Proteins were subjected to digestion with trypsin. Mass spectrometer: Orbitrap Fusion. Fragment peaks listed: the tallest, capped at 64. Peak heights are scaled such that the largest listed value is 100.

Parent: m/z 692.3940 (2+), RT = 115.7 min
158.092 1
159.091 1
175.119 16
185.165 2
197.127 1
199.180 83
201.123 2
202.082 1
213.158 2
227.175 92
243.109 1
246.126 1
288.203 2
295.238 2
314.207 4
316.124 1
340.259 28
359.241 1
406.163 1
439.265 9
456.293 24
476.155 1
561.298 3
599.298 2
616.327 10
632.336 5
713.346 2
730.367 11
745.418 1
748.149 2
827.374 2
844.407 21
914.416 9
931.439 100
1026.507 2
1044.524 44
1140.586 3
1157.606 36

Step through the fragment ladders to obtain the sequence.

For precursor m/z 692.3940 and charge 2+: neutral mass 1382.773 Da.

Stepping through the y ions from the C-terminus, beginning from water plus a proton (19.018):
y1 175.119: +156.101 = R
y2 288.203: +113.084 = L/I
y3 359.241: +71.038 = A
y4 456.293: +97.052 = P
y5 616.327: +160.034 = C(+57.02)
y6 730.367: +114.040 = N
y7 844.407: +114.040 = N
y8 931.439: +87.032 = S
y9 1044.524: +113.085 = L/I
y10 1157.606: +113.082 = L/I
From the last y ion to the intact peptide (MH+): 226.17 = a mass that would fit L/I + L/I

The b series goes from the N-terminus, and its starting value is a proton (1.007):
b2 227.175: +226.168 = a mass that would fit L/I + L/I
b3 340.259: +113.084 = L/I

What the steps support is (226.168 Da)LLSNNC[Carbamidomethyl]PALR; they leave the rest open. L stands for leucine or isoleucine, which have the same mass.

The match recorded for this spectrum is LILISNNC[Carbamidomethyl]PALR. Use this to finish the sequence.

226.168 = LI (calculated 226.168)
Whole peptide: calculated 1382.770 Da, measured 1382.773.

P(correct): 99%
Marked peaks: 175.119 is y1+; 288.203 is y2+; 359.241 is y3+; 456.293 is y4+; 616.327 is y5+; 730.367 is y6+; 844.407 is y7+; 931.439 is y8+; 1044.524 is y9+; 1157.606 is y10+; 227.175 is b2+; 340.259 is b3+; 158.092 is y1-NH3+; 439.265 is y4-NH3+; 599.298 is y5-NH3+; 713.346 is y6-NH3+; 827.374 is y7-NH3+; 914.416 is y8-NH3+; 1026.507 is y9-H2O+; 1140.586 is y10-NH3+; 199.180 is a2+; 201.123 is internal IS; 202.082 is internal SN; 314.207 is internal LIS; 316.124 is internal SNN; 476.155 is internal SNNC[Carbamidomethyl]